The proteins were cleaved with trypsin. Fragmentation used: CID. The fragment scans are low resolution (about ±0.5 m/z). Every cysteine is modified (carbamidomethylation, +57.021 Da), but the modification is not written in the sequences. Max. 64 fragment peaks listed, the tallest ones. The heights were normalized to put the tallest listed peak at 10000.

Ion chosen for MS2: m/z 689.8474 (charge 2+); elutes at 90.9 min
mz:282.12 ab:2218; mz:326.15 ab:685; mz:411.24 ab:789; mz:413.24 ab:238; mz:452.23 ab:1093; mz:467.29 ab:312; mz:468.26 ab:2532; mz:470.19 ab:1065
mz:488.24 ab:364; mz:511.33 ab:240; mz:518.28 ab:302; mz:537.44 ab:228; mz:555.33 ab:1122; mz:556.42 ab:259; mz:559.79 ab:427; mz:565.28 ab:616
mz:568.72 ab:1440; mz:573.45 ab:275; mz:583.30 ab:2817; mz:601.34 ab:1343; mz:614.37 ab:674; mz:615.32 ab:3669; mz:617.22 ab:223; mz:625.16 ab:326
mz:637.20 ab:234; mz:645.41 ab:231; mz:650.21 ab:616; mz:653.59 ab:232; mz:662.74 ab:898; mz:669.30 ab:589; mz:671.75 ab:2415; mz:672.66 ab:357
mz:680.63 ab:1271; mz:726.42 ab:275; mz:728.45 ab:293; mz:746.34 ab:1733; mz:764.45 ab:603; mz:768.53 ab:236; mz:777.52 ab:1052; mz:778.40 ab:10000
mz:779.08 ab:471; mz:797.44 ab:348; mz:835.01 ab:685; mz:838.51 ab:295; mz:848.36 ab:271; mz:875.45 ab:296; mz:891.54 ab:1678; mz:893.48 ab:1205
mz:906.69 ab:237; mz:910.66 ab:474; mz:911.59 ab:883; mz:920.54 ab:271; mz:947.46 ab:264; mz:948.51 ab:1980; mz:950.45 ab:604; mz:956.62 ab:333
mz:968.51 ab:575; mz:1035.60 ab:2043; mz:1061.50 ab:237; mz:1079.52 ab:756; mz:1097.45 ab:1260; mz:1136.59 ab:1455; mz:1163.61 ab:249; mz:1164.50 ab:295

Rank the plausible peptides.
ELTSGIYFGEPR[+10.0083]
Chance of being right: 99%

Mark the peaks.
282.12 -> y2, 326.15 -> b3-18, 411.24 -> y3, 413.24 -> b4-18, 468.26 -> y4, 470.19 -> b5-18, 488.24 -> b5, 518.28 -> y9(2+), 568.72 -> y10(2+), 583.30 -> b6-18, 601.34 -> b6, 615.32 -> y5, 680.63 -> precursor-18(2+), 746.34 -> b7-18, 764.45 -> b7, 778.40 -> y6, 891.54 -> y7, 893.48 -> b8-18, 911.59 -> b8, 948.51 -> y8, 950.45 -> b9-18, 968.51 -> b9, 1035.60 -> y9, 1079.52 -> b10-18, 1097.45 -> b10, 1136.59 -> y10

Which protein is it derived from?
3-isopropylmalate dehydrogenase (leuB, P65100), residues 133 to 144.

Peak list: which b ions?
b5, b6, b7, b8, b9 and b10.